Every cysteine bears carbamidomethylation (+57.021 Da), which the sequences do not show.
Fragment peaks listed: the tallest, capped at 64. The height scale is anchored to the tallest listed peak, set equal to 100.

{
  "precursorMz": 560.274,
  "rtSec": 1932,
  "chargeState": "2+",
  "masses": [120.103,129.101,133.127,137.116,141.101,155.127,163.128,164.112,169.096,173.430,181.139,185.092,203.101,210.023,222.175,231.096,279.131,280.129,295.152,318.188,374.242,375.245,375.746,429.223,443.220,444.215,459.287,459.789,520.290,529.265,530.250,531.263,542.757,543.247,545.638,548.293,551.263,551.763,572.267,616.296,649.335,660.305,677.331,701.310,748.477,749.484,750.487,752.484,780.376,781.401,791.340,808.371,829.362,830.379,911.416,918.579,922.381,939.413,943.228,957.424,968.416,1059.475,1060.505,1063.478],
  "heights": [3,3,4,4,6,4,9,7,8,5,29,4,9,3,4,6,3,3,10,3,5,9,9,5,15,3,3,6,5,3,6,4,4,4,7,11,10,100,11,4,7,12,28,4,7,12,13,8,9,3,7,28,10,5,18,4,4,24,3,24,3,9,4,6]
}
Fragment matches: 551.763 = p-NH3++; 181.139 = y1+; 808.371 = b6+; 677.331 = b5+; 939.413 = b7+; 957.424 = y7+; 911.416 = a7+; 443.220 = y3+; 660.305 = b5-NH3+; 572.267 = y4+; 548.293 = b4+; 295.152 = y2-NH3+; 829.362 = y6+; 780.376 = a6+; 163.128 = y1-H2O+; 791.340 = b6-NH3+; 649.335 = a5+; 164.112 = y1-NH3+; 520.290 = a4+; 701.310 = y5+; 922.381 = b7-NH3+; 531.263 = b4-NH3+
Leading candidate: R[Label:13C(6)]QQEEMMR[Label:13C(6)] [0.99]
Modifications: a heavy SILAC label on R1 and a heavy SILAC label on R8 | Formula: C30[13C]12H74N16O15S2 | Matched intensity: 62% | Backbone bonds with an ion: 7 of 7 | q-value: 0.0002 | Source protein: Non-POU domain-containing octamer-binding protein (NONO, Q15233) | Location: 357-364

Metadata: Sample organism: Homo sapiens. Sample details: strain: HEK293T; material: cells; extract: FLAG pull-down of PP7-tagged RNA. The digest was prepared with trypsin. Spectra were acquired by HCD fragmentation; the instrument was Orbitrap Fusion.